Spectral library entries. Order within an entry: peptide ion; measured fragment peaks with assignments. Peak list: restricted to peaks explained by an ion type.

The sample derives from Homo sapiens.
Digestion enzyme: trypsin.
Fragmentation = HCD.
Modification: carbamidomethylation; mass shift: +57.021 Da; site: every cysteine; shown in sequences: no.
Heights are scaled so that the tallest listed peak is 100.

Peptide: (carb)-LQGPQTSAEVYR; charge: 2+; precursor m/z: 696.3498
1218.574  9 y11-17
1107.544  100 y10
1050.522  58 y9
953.469  17 y8
936.444  12 y8-17
825.411  67 y7
724.363  65 y6
637.330  22 y5
609.300  58 y11-18^2+
566.294  14 y4
554.274  7 y10^2+
545.270  8 y10-18^2+
525.765  35 y9^2+
517.252  16 y9-17^2+
516.760  9 y9-18^2+
437.251  18 y3
342.177  12 b3
338.183  19 y2
285.156  17 b2
283.140  19 internal QGP
226.119  22 internal PQ
186.088  12 internal QG
175.119  22 y1
157.097  19 b1
155.082  9 internal GP
136.076  8 Imm-Y
129.103  33 a1
127.087  8 internal GP-28
101.072  33 Imm-Q
Conf.: confident, 99%

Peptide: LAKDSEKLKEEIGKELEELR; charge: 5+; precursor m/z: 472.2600
973.522  15 y8
788.414  43 y6
736.903  17 y12^2+
682.361  100 y17^3+
659.370  57 y5
546.288  76 y4
543.810  14 y9^2+
491.597  13 y12^3+
487.269  45 y8^2+
468.864  36 parent-17^5+
428.250  21 b4
417.246  39 y3
288.202  52 y2
Conf.: fairly confident, 90%

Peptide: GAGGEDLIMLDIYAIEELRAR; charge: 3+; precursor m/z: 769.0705
1103.587  3 y9-17
1089.067  20 y19^2+
1060.556  7 y18^2+
1032.545  11 y17^2+ iso1
1032.045  8 y17^2+
967.522  47 y16^2+
910.011  31 y15^2+
853.468  73 y14^2+
796.926  100 y13^2+
756.399  3 y6-17
731.406  24 y12^2+
674.865  12 y11^2+
617.350  19 y10^2+
600.261  8 b7
582.252  6 b7-18
515.339  4 y4
487.178  6 b6
469.167  7 b6-18
372.150  5 b5
360.159  3 internal MLD
359.119  10 internal GGED
354.140  5 b5-18
344.156  3 a5
342.203  3 internal DLI
302.097  3 internal GED
245.076  3 internal ED
244.092  8 internal GGE
243.108  5 b4
215.114  3 a4
187.071  4 internal GE
186.087  4 b3
175.119  3 y1
129.066  10 b2
115.050  4 internal GG
101.071  11 a2
Conf.: confident, 99%